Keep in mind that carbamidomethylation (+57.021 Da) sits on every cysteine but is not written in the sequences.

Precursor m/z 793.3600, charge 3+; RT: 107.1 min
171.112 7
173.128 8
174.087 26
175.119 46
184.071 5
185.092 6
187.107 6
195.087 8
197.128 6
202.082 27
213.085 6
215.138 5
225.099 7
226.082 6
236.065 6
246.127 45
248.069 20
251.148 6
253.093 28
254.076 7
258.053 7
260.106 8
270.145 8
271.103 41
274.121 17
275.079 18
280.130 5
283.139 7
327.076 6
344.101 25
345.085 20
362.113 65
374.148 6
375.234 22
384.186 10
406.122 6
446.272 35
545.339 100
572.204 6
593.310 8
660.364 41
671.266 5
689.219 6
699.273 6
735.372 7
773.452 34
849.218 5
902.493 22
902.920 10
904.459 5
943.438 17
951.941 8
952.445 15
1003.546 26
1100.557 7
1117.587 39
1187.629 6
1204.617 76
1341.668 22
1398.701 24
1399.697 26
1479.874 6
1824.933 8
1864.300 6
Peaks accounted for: y1 +R at 175.119 | y3 +SL at 375.234 | y4 +A at 446.272 | y5 +V at 545.339 | y6 +D at 660.364 | y7 +I at 773.452 | y8 +E at 902.493 | y9 +T at 1003.546 | y10 +N at 1117.587 | y11 +S at 1204.617 | y12 +H at 1341.668 | y13 +G at 1398.701 | y17++ at 951.941 | b2 +NS at 202.082 | b3 +C at 362.113 | y10-NH3 at 1100.557 | y17-NH3++ at 943.438 | b2-H2O at 184.071 | b3-H2O at 344.101 | b3-NH3 at 345.085 | a2 at 174.087 | int(VA) at 171.112 | int(GH) at 195.087 | int(HS) at 225.099 | int(CI-CO) at 246.127 | int(SC) at 248.069 | int(VC) at 260.106 | int(CI) at 274.121 | int(CN) at 275.079 | int(VCN) at 374.148 | int(CNM) at 406.122 | y17++ isotope at 952.445 | y13 isotope at 1399.697
Call: NSCIVCNMGHSNTEIDVASLR as its M+1 isotope 0.85; anything else 0.15
PTMs: only the fixed ones
Chemical formula: C94H157N31O35S3
Matched intensity: 77%
Source protein: Adenosylhomocysteinase 3 (AHCYL2, Q96HN2)
Protein positions: 471-491
Species: Homo sapiens
Residues whose order the peaks leave open: N1-S2, V5-M8, S19-L20

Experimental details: The sample material stems from Homo sapiens. Recorded for this sample: material: colon mucosa biopsy (sigmoid); clinical group: healthy control; method: nanoLC C18, Q Exactive Plus, positive DDA, label-free. Proteolytic enzyme: trypsin. Fragmentation = HCD.